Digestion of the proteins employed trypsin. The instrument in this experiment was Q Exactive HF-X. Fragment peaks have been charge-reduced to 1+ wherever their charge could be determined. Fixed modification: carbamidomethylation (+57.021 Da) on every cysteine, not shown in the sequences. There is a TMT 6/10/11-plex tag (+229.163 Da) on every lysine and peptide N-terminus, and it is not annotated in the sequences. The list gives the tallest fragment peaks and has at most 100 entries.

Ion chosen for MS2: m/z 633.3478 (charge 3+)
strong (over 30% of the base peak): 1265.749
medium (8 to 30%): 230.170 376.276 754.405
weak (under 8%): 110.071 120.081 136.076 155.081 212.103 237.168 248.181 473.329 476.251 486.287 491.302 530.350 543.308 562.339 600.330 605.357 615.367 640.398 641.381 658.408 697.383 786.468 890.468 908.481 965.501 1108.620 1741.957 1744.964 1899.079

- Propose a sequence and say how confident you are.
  {"QGAGGPGPGGFGAQGPK": 0.99}

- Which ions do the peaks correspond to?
    376.276 y(1)
  230.170 whole tag
  754.405 b(7)
  530.350 y(3)
  600.330 b(5)
  473.329 y(2)
  965.501 b(10)
  120.081 imm(F)
  908.481 b(9)
  786.468 y(6)
  543.308 b(4)
  658.408 y(4)
  641.381 y(4)-NH3
  697.383 b(6)
  890.468 b(9)-H2O
  212.103 GGP internal
  237.168 y(2)++
  640.398 y(4)-H2O
  486.287 b(3)

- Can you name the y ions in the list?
  y1, y2, y3, y4 and y6.

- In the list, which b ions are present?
  b3, b4, b5, b6, b7, b9 and b10.

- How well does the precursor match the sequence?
  +0.2 ppm, based on a calculated m/z of 633.3477.

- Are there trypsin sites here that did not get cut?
  Zero missed sites.